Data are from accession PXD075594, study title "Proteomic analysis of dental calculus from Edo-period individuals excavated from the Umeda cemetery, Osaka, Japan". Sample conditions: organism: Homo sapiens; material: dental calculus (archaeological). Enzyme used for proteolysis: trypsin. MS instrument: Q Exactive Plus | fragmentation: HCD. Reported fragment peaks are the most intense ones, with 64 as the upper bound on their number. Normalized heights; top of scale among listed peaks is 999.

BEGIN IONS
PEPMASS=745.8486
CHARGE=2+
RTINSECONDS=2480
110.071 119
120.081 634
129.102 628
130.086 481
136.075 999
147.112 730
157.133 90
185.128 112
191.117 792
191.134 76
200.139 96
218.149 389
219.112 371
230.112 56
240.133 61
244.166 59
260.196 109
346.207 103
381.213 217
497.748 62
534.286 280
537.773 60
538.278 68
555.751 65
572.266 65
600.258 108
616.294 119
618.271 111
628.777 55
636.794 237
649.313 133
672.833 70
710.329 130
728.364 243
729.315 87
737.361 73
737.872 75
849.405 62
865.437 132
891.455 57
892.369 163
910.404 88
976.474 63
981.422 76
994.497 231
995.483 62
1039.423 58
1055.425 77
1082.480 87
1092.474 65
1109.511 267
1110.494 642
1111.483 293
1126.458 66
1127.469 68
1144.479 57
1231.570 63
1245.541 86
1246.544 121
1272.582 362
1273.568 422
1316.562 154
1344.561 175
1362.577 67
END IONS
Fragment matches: 147.112: y1 +K, 218.149: y2 +A, 381.213: y3 +Y, 865.437: y7, 994.497: y8 +E, 497.748: y8++, 1109.511: y9 +D, 1272.582: y10 +Y, 636.794: y10++, 710.329: y11++ +F, 219.112: b2 +AF, 910.404: b7, 1110.494: b9 +AE, 555.751: b9++, 1344.561: b11 +YA, 129.102: y1-H2O, 130.086: y1-NH3, 200.139: y2-H2O, 976.474: y8-H2O, 1092.474: b9-H2O, 191.117: a2, 120.081: immonium F, 136.075: immonium Y
Proposed peptide: AFYDEQRAEYAK, probability 0.99
Mods: none
Chemical formula: C67H95N17O22
Share of listed intensity explained: 64%
Cleavages seen: 9 of 11
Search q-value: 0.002
Neutral mass: 1489.683 Da